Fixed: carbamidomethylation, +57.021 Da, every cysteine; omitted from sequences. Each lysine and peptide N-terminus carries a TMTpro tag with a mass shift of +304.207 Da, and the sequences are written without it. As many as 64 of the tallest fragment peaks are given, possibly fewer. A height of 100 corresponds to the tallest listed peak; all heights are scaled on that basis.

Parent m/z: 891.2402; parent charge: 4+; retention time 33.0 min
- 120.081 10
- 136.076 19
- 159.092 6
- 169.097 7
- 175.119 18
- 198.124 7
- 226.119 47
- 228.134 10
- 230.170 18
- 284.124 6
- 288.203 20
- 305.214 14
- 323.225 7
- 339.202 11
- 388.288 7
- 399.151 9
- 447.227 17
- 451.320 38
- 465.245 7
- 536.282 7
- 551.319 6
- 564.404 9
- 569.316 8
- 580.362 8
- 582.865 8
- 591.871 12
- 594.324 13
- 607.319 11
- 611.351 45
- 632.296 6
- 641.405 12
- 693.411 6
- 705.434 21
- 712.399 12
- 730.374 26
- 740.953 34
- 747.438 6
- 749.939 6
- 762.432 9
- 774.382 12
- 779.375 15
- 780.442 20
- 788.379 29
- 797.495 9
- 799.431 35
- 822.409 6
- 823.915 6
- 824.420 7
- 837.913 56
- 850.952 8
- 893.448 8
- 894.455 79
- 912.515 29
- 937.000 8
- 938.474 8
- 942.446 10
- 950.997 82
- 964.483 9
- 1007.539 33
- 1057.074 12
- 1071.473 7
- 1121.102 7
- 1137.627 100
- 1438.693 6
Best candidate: CAATNAAGTTQSHVLLLVQALPQISTPPEIR
P(correct): 99%
PTMs: only the fixed ones
Error: +0.2 ppm
Cleavages seen: 21 of 30
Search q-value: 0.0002
Protein's organism: Mus musculus
Residues the ladder does not order: T4-N5, G8-S12, A20-L21, P22-Q23, P27-E29
Explained peaks: 175.12 is y1; 198.12 is internal-PQ-CO; 226.12 is internal-PQ; 228.13 is internal-VQ; 288.20 is y2; 305.21 is whole tag; 339.20 is internal-LPQ; 465.25 is b1; 536.28 is b2; 569.32 is y10++; 594.32 is y5-NH3; 607.32 is b3; 611.35 is y5; 712.40 is y6; 779.38 is b13-H2O++; 788.38 is b13++; 799.43 is y7; 822.41 is b5; 837.91 is b14++; 893.45 is b6; 894.46 is b15++; 912.52 is y8; 951.00 is b16++; 964.48 is b7; 1007.54 is b17++; 1057.07 is b18++; 1121.10 is b19++; 1137.63 is y10; 1438.69 is b12

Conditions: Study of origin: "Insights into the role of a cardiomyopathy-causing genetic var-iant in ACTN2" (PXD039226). Derived from Mus musculus. Experimental condition: strain: C57BL/6J; material: embryonic heart ventricle; time: embryonic day 15.5; multiplexed genotypes: wild type and homozygous Actn2 p.Met228Thr (6 each). The enzyme used for digestion was trypsin. Acquisition instrument: Q Exactive HF.